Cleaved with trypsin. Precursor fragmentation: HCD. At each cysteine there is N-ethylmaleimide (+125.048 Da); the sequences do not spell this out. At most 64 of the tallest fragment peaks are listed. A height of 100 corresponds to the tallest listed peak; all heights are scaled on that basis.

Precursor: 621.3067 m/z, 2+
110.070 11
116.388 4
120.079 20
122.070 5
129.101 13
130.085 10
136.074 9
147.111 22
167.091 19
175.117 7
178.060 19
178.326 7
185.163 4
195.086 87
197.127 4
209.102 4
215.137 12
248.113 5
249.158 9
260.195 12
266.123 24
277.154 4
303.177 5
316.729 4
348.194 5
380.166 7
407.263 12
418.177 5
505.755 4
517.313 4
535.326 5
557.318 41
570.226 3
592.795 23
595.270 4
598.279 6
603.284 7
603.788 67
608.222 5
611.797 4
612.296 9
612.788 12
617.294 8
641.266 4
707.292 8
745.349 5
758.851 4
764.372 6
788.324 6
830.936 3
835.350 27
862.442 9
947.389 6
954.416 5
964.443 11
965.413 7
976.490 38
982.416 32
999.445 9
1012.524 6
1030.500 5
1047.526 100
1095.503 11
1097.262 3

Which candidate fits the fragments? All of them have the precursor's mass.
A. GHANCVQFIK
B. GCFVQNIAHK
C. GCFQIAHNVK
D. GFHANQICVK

Answer: A

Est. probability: 99%
What each peak is:
y1+ +K 147.111
y2+ +I 260.195
y3+ +F 407.263
y4+ +Q 535.326
y6+ +CV 862.442
y7+ +N 976.490
y8+ +A 1047.526
y9++ +H 592.795
b2+ +GH 195.086
b3+ +A 266.123
b4+ +N 380.166
b5+ +C 608.222
b6+ +V 707.292
b7+ +Q 835.350
b7++ 418.177
b8+ +F 982.416
b9+ +I 1095.503
y1-H2O+ 129.101
y1-NH3+ 130.085
y4-H2O+ 517.313
y8-NH3+ 1030.500
b3-H2O+ 248.113
a2+ 167.091
a8+ 954.416
p-H2O++ 612.296
p-NH3++ 612.788
internal-HA 209.102
imm. H 110.070
imm. F 120.079